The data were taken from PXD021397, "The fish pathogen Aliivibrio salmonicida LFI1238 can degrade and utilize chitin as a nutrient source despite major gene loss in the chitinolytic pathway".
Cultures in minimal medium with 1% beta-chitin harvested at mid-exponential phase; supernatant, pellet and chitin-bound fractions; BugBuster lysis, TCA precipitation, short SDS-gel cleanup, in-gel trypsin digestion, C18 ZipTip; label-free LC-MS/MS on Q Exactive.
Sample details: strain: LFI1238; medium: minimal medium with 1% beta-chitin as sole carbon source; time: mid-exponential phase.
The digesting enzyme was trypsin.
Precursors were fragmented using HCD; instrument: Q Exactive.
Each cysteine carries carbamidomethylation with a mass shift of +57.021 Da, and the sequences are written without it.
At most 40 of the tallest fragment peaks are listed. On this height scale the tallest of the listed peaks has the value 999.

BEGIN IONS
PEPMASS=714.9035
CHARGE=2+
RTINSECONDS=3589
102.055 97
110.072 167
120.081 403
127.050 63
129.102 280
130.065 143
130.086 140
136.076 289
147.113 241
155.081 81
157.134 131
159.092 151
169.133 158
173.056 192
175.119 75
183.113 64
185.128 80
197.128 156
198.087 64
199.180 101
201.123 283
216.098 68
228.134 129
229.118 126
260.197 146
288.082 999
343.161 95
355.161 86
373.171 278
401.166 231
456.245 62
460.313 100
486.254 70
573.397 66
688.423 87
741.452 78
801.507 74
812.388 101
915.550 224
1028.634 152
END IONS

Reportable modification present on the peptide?
Yes, the peptide is modified: deamidation on N1.

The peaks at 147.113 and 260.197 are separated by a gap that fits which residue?
Delta = 113.084; match: leucine or isoleucine (L/I) (residue mass 113.084).

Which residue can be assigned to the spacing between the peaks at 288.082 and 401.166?
A gap of 113.084 fits leucine or isoleucine (L/I), residue mass 113.084.

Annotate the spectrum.
y1 +K 147.113; y2 +I 260.197; y4 +TV 460.313; y5 +I 573.397; y6 +D 688.423; y7 +L 801.507; y8 +N 915.550; y9 +I 1028.634; b2 +N[Deamidated]G 173.056; b3 +D 288.082; b4 +I 401.166; y1-18 129.102; y1-17 130.086; a4 373.171; int. TV-18 183.113; int. TV 201.123; int. IN 228.134; int. DI 229.118; int. NLD 343.161; int. DIIN 456.245

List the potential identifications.
N[Deamidated]GDIINLDITVIK (confident, 98%)

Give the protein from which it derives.
Methionine aminopeptidase (map, B6EK58), residues 100 to 112.